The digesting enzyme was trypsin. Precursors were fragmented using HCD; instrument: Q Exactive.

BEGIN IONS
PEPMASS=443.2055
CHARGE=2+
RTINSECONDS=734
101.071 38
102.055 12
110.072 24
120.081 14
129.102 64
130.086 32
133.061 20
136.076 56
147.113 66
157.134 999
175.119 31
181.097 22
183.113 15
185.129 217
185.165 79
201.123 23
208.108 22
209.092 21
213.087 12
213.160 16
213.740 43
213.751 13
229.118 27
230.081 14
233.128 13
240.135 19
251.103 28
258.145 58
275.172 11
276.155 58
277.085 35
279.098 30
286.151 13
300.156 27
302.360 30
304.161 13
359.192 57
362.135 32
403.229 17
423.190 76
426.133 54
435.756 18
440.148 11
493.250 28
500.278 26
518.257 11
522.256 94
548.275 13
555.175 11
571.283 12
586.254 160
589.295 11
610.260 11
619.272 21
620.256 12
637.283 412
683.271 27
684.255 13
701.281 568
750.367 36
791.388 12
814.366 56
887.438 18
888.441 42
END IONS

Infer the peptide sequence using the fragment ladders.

Precursor (2+) at m/z 443.2055: neutral mass 884.396 Da.

The y-ion series, read from the C-terminus, with a start of 19.018 (water plus a proton):
y1 147.113: +128.095 = K
y2 276.155: +129.042 = a gap consistent with E
y3 423.190: +147.035 = M(+15.99)
y4 586.254: +163.064 = Y
y5 701.281: +115.027 = D
y6 814.366: +113.085 = L/I
Gap from the last y ion to MH+: 71.04 = A

b ladder, starting at 1.007 for a proton, read from the N-terminus:
b2 185.129: +184.122 = perhaps A + L/I (order unknown)
b3 300.156: +115.027 = D
b5 610.260: +310.104 = perhaps M(+15.99) + Y (order unknown)
Gap between the last b ion and the whole peptide (MH+, less water): 257.13 = perhaps A + W, or E + K, or R + T (order unknown)

Combined: ALDYM[+15.9949]<gap 129.042>K. These steps give only the mass of each gap. L = Leu or Ile.

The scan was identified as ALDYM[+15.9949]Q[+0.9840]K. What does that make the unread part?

The gap of 129.042 is Q[+0.9840], calculated 129.043.
Peptide mass: 884.395 Da (calculated).

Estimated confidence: 0.99
Peak annotations:
y1	147.11
y2	276.16
y3	423.19
y4	586.25
y5	701.28
y6	814.37
b2	185.13
b3	300.16
b5	610.26
y1-H2O	129.10
y1-NH3	130.09
y2-H2O	258.15
y3-CH4SO	359.19
y4-CH4SO	522.26
y5-CH4SO	637.28
y5-H2O	683.27
y5-NH3	684.26
y6-CH4SO	750.37
a2	157.13
int. LD-CO	201.12
int. LD	229.12
int. DY-CO	251.10
int. M[+15.9949]Q[+0.9840]	277.09
int. DY	279.10
int. DYM[+15.9949]	426.13
int. YM[+15.9949]Q[+0.9840]	440.15
int. DYM[+15.9949]Q[+0.9840]	555.18
Imm-Y	136.08